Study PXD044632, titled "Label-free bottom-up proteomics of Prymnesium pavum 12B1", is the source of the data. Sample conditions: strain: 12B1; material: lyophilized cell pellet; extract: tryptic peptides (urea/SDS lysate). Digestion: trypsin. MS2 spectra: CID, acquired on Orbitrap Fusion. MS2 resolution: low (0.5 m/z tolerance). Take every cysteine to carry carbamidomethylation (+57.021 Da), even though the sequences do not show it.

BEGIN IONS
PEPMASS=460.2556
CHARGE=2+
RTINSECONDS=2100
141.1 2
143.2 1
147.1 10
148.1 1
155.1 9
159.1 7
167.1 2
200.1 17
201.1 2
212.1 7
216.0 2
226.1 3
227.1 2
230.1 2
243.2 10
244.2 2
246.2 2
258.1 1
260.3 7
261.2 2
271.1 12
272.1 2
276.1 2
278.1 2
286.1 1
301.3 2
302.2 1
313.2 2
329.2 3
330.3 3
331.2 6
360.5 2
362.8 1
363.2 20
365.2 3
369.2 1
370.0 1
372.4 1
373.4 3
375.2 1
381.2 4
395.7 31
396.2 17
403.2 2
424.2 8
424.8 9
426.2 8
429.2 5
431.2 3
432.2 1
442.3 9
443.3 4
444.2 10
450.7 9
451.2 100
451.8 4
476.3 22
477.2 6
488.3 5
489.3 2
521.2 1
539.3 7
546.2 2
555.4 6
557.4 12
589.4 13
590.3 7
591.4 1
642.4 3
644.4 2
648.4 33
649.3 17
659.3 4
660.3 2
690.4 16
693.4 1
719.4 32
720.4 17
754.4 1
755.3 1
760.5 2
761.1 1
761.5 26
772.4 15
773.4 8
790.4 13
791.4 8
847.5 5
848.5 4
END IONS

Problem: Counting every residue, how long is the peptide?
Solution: Residue count: 9.

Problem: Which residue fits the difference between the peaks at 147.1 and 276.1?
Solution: With a residue mass of 129.0, glutamate (E) matches the gap of 129.0.

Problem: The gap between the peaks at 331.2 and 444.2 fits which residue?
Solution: Spacing 113.0 -> leucine or isoleucine (L/I), residue mass 113.1.

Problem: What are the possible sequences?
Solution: GTATILSEK
How sure: 99%

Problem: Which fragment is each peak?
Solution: y1 (147.1), y2 (276.1), y3 (363.2), y4 (476.3), y5 (589.4), y6 (690.4), y7 (761.5), y7^2+ (381.2), b2 (159.1), b4 (331.2), b5 (444.2), b6 (557.4), b7 (644.4), b8 (773.4), b3-18 (212.1), b5-18 (426.2), b6-18 (539.3), parent-18^2+ (451.2), y4 isotope (477.2)

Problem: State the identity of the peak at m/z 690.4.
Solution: Peak at m/z 690.4, assigned y6: the last 6 residues (TILSEK), charge 1+.